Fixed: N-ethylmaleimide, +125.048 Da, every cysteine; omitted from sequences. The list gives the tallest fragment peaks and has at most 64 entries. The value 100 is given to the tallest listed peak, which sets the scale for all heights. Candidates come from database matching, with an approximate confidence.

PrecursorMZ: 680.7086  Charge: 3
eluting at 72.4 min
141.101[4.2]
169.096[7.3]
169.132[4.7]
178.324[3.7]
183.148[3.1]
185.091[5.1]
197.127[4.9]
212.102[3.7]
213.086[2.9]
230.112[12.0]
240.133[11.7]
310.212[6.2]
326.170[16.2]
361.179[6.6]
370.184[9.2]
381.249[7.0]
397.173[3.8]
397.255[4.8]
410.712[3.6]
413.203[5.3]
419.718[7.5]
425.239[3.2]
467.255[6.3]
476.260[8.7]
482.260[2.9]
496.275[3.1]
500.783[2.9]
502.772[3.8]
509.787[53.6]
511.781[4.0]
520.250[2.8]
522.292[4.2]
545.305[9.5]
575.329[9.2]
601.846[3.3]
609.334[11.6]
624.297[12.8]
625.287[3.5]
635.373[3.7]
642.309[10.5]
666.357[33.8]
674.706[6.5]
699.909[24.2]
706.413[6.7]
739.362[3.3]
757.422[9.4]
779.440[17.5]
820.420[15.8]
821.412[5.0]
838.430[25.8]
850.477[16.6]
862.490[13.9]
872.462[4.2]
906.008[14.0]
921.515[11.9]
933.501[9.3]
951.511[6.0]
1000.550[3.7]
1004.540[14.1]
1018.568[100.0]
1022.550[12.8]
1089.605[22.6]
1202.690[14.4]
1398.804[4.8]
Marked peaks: internal AP-CO 141.101; internal AP 169.096; internal PV-CO 169.132; internal SP 185.091; internal PV 197.127; b2-H2O+ 212.102; b2-NH3+ 213.086; b2+ 230.112; internal APA 240.133; internal PVL 310.212; internal PLD 326.170; internal PVLA 381.249; b4-NH3+ 397.173; y3+ 397.255; internal SPLD 413.203; internal LDPV 425.239; y10-H2O++ 500.783; y10++ 509.787; internal PLDPV 522.292; y11++ 545.305; y17+++ 575.329; y12++ 601.846; y5+ 609.334; b6-H2O+ 624.297; b6-NH3+ 625.287; internal PLDPVL 635.373; b6+ 642.309; y6+ 666.357; parent-H2O+++ 674.706; y14++ 699.909; b7+ 739.362; y15++ 757.422; y7+ 779.440; b8-H2O+ 820.420; b8+ 838.430; y8+ 850.477; y17++ 862.490; y18++ 906.008; y9+ 921.515; b9-H2O+ 933.501; b9+ 951.511; y10-H2O+ 1000.550; b10-H2O+ 1004.540; y10+ 1018.568; b10+ 1022.550; y11+ 1089.605; y12+ 1202.690; y14+ 1398.804
Rank 1: QTSPLDPVLAPAALGPDHLK
Confidence in the match: firm
Formula: C92H150N24O28; Calculated monoisotopic mass: 2039.1051 Da; Precursor mass error: -0.6 ppm; Protein: Uncharacterized protein (FGENESH: predicted gene_1.81, A0A0K3C6Y4); Neutral mass: 2039.104 Da

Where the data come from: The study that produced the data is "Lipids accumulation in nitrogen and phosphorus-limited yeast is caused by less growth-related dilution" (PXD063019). The study's record names Yarrowia lipolytica and Rhodotorula toruloides. Digestion: trypsin. Fragmented using HCD.